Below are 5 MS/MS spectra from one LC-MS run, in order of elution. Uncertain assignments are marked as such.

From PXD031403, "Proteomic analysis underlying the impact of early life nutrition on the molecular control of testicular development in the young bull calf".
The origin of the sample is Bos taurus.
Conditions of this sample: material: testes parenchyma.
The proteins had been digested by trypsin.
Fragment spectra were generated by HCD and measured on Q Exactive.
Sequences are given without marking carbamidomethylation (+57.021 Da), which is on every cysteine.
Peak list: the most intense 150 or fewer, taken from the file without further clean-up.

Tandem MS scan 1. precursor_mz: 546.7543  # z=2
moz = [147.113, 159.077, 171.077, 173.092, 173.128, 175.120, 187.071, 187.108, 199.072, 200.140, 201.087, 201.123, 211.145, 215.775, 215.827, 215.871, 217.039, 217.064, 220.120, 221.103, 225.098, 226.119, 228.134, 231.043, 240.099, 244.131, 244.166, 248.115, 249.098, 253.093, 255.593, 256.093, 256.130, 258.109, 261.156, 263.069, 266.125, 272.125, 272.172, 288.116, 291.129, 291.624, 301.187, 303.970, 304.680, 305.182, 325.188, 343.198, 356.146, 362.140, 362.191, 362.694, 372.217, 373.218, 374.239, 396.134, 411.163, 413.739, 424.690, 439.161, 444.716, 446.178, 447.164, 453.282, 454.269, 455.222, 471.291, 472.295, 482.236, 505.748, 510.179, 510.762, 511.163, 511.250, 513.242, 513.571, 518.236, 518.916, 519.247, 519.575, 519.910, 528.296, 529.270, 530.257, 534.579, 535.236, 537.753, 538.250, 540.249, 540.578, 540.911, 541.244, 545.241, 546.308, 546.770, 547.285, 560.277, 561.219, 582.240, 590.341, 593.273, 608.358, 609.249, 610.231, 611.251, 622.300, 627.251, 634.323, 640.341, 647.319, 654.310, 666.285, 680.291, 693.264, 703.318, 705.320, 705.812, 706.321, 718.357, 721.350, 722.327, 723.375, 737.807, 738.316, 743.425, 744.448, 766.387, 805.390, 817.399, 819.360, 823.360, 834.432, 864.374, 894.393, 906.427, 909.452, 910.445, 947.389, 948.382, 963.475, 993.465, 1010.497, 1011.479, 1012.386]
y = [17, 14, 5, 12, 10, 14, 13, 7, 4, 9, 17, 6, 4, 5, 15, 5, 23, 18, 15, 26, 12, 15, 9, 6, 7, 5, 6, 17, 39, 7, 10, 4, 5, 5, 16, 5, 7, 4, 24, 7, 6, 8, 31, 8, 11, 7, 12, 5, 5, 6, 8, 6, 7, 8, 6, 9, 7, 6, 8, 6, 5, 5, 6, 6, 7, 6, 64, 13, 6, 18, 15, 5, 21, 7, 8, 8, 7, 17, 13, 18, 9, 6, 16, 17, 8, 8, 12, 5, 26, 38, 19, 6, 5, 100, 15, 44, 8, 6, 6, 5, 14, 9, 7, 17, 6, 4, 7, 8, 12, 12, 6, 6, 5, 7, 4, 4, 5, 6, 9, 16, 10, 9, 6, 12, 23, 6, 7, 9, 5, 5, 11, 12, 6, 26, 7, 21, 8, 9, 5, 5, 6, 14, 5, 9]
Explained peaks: y1 147.113 | a2 159.077 | b2 187.071 | y2-NH3 187.108 | b3 288.116 | y3 301.187 | y9-H2O 2+ 444.716 | precursor-H2O 2+ 537.753 | precursor-H2O 2+ isotope 538.250 | y5 560.277 | y6 647.319 | b7 693.264 | y7 718.357 | y8 805.390 | y9 906.427
Top candidate: DATSASCVPGK (good)
Protein match: CRK SH3-binding GNRP (RAPGEF1, A0A3Q1LXN8)
Precursor neutral mass: 1091.494 Da
Looks chimeric with: QHM[Oxidation]DVTGEDHPLNK [z=3] - y2 261.156 | b2 266.125 | y3 374.239 | y4 471.291 | y6 723.375 | y9 1010.497

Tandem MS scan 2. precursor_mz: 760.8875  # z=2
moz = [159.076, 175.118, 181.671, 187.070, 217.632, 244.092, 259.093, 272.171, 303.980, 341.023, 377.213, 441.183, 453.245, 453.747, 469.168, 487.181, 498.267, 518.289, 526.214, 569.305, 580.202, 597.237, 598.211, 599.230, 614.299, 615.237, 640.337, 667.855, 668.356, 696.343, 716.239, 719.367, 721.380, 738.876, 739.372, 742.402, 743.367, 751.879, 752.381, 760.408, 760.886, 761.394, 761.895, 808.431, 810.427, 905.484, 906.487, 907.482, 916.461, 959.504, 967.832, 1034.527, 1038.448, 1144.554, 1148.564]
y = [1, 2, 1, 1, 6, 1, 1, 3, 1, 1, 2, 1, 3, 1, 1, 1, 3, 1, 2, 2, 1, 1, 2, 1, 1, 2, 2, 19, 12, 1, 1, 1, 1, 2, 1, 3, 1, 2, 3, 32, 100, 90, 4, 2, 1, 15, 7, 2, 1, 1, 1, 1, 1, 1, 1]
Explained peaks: a2 159.076 | y1 175.118 | b2 187.070 | b3 244.092 | y3 377.213 | b12-H2O 2+ 614.299 | y12 2+ 667.855 | y12 2+ isotope 668.356 | y6 719.367 | precursor-H2O 2+ 751.879 | precursor-H2O 2+ isotope 752.381 | precursor 2+ 760.886 | precursor 2+ isotope 761.394 | precursor 2+ 2nd isotope 761.895 | b11 1144.554
Top candidate: ADGSTITRNVETTR (good)
Precursor neutral mass: 1519.760 Da
Looks chimeric with: GAGGENEPPAAAPEPR [z=2] - y2 272.171 | y4 498.267 | y5 569.305 | b7 615.237 | y6 640.337 | y8 808.431 | y9 905.484 | y10 1034.527 | y11 1148.564

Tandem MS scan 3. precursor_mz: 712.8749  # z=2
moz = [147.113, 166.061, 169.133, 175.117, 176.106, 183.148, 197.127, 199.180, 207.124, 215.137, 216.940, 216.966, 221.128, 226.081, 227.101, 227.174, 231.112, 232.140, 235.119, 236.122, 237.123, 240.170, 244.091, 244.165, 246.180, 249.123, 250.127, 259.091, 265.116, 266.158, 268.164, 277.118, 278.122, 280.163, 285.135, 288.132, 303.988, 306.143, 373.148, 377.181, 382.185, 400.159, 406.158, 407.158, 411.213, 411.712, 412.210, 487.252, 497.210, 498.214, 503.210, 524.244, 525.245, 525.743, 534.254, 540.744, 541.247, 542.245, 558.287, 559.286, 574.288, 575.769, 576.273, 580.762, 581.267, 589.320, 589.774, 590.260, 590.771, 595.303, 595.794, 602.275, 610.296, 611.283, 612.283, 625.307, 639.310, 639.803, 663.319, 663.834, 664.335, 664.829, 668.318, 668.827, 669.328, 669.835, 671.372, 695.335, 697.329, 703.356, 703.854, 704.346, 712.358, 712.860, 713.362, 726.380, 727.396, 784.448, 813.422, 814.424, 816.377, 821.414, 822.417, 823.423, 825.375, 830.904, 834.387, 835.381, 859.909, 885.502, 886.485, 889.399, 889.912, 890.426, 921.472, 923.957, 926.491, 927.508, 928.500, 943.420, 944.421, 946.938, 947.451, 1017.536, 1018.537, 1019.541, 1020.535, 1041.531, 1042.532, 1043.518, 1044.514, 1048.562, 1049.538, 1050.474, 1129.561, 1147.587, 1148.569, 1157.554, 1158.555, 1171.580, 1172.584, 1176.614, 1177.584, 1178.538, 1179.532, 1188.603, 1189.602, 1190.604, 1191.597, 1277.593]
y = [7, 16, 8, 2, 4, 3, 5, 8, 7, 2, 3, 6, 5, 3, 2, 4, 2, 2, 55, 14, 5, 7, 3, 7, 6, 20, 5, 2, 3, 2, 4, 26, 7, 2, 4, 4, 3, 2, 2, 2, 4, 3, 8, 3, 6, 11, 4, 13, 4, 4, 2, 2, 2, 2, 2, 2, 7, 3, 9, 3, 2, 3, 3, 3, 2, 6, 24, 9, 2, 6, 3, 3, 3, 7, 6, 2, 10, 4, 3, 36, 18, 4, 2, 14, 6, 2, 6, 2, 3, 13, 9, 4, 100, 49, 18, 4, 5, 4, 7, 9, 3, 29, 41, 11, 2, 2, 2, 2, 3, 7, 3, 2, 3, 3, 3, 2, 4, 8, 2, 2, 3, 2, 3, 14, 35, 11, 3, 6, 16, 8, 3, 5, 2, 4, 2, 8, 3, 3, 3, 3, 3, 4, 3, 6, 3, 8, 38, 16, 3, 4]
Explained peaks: y1 147.113 | a2 221.128 | b2-H2O 231.112 | b2 249.123 | b2 isotope 250.127 | b3-H2O 288.132 | b3 306.143 | b4 377.181 | y4 487.252 | y5 558.287 | y5 isotope 559.286 | y6 671.372 | y7 784.448 | y8 885.502 | b10-H2O 1017.536 | y9 1048.562 | y11 1176.614
Top candidate: FTGAYTLIAPNEK (good)
Protein match: Epithelial stromal interaction 1 (EPSTI1, A0AAA9TSQ8)
Precursor neutral mass: 1423.735 Da
Looks chimeric with: FEEPVPLSYEGR [z=2] - y1 175.117 | y2 232.140 | b2 277.118 | b3 406.158 | b4 503.210 | y4 524.244 | y7 821.414

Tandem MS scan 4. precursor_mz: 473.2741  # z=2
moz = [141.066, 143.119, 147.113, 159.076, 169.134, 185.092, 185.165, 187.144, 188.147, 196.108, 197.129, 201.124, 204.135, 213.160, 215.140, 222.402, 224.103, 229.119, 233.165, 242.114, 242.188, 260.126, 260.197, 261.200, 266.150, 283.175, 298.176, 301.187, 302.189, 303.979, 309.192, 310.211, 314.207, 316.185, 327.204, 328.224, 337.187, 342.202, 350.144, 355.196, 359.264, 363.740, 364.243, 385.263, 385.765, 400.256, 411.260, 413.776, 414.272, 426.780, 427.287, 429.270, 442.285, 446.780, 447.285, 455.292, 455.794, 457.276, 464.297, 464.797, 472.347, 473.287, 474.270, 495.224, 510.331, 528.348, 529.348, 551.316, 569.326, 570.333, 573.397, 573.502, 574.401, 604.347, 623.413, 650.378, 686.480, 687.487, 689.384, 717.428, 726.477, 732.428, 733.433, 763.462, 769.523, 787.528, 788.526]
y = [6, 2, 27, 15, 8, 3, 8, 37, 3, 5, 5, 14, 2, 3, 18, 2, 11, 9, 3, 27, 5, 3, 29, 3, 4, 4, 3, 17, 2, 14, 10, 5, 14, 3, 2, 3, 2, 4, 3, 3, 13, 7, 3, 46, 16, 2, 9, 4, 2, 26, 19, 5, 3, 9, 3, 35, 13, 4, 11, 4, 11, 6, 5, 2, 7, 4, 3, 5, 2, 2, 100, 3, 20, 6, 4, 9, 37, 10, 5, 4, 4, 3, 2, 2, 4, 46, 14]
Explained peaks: y1 147.113 | a2 201.124 | y2 204.135 | b2 229.119 | y3-H2O 283.175 | y3 301.187 | y3 isotope 302.189 | a3 314.207 | b3 342.202 | y4 400.256 | y5 457.276 | y6 604.347 | y7 717.428
Top candidate: DLLFGVPGK (good)
Protein match: Sterol regulatory element-binding protein cleavage-activating protein (SCAP, A6QM06)
Precursor neutral mass: 944.534 Da
Looks chimeric with: GTTITLVLK [z=2] - b2 159.076 | b3 260.126 | y2 260.197 | y3 359.264 | y4 472.347 | y5 573.397 | y6 686.480 | y7 787.528

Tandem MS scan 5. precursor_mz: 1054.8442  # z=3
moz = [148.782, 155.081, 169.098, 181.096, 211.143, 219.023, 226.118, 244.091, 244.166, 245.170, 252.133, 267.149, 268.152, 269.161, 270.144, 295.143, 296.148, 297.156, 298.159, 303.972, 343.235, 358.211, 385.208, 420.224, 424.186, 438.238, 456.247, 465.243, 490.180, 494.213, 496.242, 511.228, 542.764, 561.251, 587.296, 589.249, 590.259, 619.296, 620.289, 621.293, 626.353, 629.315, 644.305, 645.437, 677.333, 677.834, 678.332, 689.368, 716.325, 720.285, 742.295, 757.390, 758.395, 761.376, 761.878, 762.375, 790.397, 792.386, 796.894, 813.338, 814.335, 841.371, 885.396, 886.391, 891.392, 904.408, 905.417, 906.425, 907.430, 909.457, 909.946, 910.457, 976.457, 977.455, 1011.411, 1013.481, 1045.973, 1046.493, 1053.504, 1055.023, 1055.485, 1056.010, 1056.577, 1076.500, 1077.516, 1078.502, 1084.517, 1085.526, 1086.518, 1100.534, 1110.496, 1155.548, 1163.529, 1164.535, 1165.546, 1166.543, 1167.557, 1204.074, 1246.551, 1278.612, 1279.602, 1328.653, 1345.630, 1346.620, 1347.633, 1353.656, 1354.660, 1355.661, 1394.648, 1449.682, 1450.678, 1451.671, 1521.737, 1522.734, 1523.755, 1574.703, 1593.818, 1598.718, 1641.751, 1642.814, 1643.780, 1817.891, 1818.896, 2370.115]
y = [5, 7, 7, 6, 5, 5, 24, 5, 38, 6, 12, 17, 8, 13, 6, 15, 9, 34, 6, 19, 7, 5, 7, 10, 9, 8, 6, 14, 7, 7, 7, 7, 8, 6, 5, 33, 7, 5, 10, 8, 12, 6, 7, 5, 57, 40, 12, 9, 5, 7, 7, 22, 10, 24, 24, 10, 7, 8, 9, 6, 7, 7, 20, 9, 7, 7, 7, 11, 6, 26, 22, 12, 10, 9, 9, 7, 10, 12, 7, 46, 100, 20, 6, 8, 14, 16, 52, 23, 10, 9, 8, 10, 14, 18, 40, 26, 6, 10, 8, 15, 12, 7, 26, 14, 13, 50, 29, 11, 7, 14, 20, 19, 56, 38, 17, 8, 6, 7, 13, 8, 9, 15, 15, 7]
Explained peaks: internal-PGA 226.118 | y2 244.166 | y2 isotope 245.170 | internal-APT-H2O 252.133 | internal-APT 270.144 | internal-PGAA 297.156 | internal-PGAA isotope 298.159 | y3 343.235 | internal-DVGL 385.208 | b4-H2O 438.238 | b4 456.247 | internal-PGAAPA 465.243 | internal-PM[Oxidation]GGM 490.180 | b5-NH3 496.242 | y10 2+ 542.764 | y5 587.296 | internal-PM[Oxidation]GGMV 589.249 | y12-NH3 2+ 620.289 | b6 626.353 | y13 2+ 677.333 | y13 2+ isotope 677.834 | y13 2+ 2nd isotope 678.332 | b7 757.390 | b7 isotope 758.395 | y15 2+ 761.376 | y15 2+ isotope 761.878 | y15 2+ 2nd isotope 762.375 | y16 2+ 796.894 | y19 2+ 909.457 | y10 1084.517 | y10 isotope 1085.526 | y11 1155.548 | b12 1246.551 | b13 1345.630 | y13 1353.656 | y13 isotope 1354.660 | y13 2nd isotope 1355.661 | y15 1521.737 | y15 isotope 1522.734 | y19 1817.891 | y19 isotope 1818.896
Top candidate: IQDVGLMPM[Oxidation]GGMVPGAAPAPTAPEAAEEDVPK (tentative); else IQDVGLMPMGGM[Oxidation]VPGAAPAPTAPEAAEEDVPK (speculative)
Positional isomers that this scan does not fully resolve.
Protein match: Large ribosomal subunit protein bL12m (MRPL12, Q7YR75)
Precursor neutral mass: 3161.511 Da